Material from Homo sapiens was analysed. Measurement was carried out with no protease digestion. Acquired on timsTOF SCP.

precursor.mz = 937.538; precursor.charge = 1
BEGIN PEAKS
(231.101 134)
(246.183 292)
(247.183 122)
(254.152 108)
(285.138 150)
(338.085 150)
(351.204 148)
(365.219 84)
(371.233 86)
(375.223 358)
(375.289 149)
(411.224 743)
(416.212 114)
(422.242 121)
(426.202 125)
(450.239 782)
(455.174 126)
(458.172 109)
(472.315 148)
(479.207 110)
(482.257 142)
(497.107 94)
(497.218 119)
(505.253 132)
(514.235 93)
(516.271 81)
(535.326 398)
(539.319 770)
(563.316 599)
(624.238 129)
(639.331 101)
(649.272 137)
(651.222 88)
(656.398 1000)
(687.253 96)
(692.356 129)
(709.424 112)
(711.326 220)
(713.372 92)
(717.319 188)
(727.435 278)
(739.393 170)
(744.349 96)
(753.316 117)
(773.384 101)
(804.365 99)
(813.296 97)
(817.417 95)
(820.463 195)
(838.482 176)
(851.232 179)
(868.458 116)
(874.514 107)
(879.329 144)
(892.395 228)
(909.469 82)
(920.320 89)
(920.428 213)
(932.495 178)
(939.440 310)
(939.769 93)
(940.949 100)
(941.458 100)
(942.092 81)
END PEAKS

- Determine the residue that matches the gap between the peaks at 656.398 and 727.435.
  The residue mass of alanine (A) is 71.037, which matches the gap of 71.037.

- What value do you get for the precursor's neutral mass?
  The neutral mass is 936.531 Da, from (m/z − 1.00728) × 1.

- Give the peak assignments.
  {"246.183": "y_2", "375.223": "y_3", "656.398": "y_6", "727.435": "y_7", "450.239": "b_5", "563.316": "b_6", "692.356": "b_7", "820.463": "b_8", "709.424": "y_7-H2O", "254.152": "a_3", "422.242": "a_5", "535.326": "a_6", "371.233": "int IEK", "411.224": "int PAIE", "539.319": "int PAIEK", "247.183": "y_2 isotope"}

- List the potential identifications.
  [Gln->pyro-Glu]-QVAPAIEKV
How sure: near certain, 99%

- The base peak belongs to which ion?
  The peak at m/z 656.398 is the ion y_6, which here means the last 6 residues (PAIEKV), charge 1+.

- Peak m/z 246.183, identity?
  The peak at m/z 246.183 belongs to y_2, i.e. the last 2 residues (KV), charge 1+.

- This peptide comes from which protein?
  Microtubule cross-linking factor 1 (MTCL1, Q9Y4B5), residues 1688 to 1696.

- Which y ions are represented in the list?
  y2, y3, y6 and y7.